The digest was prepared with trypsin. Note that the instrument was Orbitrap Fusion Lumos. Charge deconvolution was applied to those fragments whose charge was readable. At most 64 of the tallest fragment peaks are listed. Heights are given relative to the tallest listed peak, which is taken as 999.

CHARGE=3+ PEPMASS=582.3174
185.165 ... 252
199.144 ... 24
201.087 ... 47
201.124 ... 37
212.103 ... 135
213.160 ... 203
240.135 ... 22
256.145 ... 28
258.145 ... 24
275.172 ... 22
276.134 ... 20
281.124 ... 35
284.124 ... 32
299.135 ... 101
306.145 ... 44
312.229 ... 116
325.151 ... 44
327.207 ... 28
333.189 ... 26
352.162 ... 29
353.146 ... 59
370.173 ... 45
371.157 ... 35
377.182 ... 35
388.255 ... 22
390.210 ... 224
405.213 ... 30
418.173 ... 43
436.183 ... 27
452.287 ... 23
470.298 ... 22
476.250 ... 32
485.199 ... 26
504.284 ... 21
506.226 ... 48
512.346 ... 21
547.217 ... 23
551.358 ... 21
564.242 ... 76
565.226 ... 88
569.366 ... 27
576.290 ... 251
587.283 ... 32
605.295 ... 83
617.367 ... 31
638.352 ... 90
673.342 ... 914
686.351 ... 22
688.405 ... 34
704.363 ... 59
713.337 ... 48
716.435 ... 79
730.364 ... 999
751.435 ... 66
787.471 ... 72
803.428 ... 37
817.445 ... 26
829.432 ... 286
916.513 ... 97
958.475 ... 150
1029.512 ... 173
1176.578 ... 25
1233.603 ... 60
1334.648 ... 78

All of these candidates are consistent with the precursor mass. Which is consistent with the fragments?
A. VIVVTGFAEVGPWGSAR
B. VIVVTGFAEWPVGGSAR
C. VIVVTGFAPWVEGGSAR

Choice A, VIVVTGFAEVGPWGSAR.

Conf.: secure, 99%
Marked peaks: a2+ at 185.165 | int. VV at 199.144 | int. AE at 201.087 | int. VT at 201.124 | b2+ at 213.160 | int. VTG-H2O at 240.135 | int. VTG at 258.145 | int. GFA at 276.134 | int. TGF at 306.145 | b3+ at 312.229 | y3+ at 333.189 | int. TGFA at 377.182 | y4+ at 390.210 | int. VTGF at 405.213 | b5+ at 512.346 | b6-H2O+ at 551.358 | b6+ at 569.366 | y5+ at 576.290 | y6+ at 673.342 | y7-NH3+ at 713.337 | b7+ at 716.435 | y7+ at 730.364 | b8+ at 787.471 | y8+ at 829.432 | b9+ at 916.513 | y9+ at 958.475 | y10+ at 1029.512 | y11+ at 1176.578 | y12+ at 1233.603 | y13+ at 1334.648